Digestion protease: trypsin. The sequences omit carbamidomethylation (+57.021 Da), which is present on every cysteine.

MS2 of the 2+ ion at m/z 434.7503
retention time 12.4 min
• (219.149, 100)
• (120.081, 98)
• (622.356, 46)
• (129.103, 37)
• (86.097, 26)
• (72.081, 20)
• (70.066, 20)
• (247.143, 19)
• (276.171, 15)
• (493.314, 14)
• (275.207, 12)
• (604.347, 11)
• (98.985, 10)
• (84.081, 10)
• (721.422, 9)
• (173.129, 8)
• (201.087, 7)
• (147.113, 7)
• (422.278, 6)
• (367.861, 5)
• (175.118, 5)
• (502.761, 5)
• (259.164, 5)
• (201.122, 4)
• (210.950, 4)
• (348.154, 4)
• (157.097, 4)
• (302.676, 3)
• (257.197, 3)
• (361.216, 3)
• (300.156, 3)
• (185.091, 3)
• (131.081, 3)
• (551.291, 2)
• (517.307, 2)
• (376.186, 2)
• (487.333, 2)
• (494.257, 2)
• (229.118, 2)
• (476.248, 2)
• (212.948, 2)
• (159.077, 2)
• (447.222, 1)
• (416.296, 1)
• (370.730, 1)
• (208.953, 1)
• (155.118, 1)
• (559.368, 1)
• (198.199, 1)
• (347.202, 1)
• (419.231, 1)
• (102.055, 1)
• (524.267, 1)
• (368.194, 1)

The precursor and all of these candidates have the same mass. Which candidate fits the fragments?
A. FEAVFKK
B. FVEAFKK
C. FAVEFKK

FVEAFKK, labeled B. Matched b and y ions: 7 for A, 10 for B and 6 for C.

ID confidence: secure, 99%
Peak annotations: 72.081 -> imm V; 84.081 -> imm K-NH3; 102.055 -> imm E; 120.081 -> imm F; 129.103 -> y1-H2O; 147.113 -> y1; 201.087 -> EA internal; 201.122 -> VE-CO internal; 219.149 -> a2; 229.118 -> VE internal; 247.143 -> b2; 257.197 -> y2-H2O; 275.207 -> y2; 276.171 -> FK internal; 300.156 -> VEA internal; 302.676 -> y5-H2O^2+; 348.154 -> EAF internal; 361.216 -> y6^2+; 376.186 -> b3; 419.231 -> a4; 422.278 -> y3; 447.222 -> b4; 476.248 -> EAFK internal; 493.314 -> y4; 604.347 -> y5-H2O; 622.356 -> y5; 721.422 -> y6